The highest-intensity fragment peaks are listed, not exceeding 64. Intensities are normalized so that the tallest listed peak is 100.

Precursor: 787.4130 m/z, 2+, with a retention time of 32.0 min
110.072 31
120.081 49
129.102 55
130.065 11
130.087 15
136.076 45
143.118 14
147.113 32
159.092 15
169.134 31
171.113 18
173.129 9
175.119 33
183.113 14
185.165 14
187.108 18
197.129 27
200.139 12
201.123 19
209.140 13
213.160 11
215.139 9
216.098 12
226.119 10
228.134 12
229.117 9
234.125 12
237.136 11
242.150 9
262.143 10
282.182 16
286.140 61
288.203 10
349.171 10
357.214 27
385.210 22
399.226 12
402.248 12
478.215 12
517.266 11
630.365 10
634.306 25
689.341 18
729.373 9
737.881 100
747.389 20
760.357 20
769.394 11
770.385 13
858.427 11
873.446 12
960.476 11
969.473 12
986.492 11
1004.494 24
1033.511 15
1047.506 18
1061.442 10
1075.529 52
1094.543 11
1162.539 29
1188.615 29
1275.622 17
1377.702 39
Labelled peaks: {"y1+ +K": 147.113, "y2+ +D": 262.143, "y9+": 1094.543, "y12+ +PSV": 1377.702, "y13++ +P": 737.881, "b2+ +VP": 197.129, "y1-H2O+": 129.102, "y1-NH3+": 130.087, "y3-H2O+": 357.214, "y13-NH3++": 729.373, "a2+": 169.134, "imm. F": 120.081}
Potential peptides:
* VPPSVNQFTQTLDK [fairly confident, 90%]
PTMs: none
Formula: C70H112N18O23
Calculated mass: 1572.8148 Da
Share of listed intensity explained: 31%
Bonds covered: 5 of 13
Protein: 60S ribosomal protein L7a (PMEA_00021390, A0AAU9VTU9)
Residues: 82-95
Residues whose order the peaks leave open: P3-V5, N6-L12

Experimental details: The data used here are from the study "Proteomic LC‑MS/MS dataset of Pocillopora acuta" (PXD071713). The sample material stems from Pocillopora acuta. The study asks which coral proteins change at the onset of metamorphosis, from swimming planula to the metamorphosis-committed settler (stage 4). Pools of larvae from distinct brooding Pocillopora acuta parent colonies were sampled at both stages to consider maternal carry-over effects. Sample details: material: whole larvae (pool of 10); time: stage 4 settler. Peptides were produced with trypsin as the protease. Note that the data were acquired on Q Exactive HF with HCD fragmentation.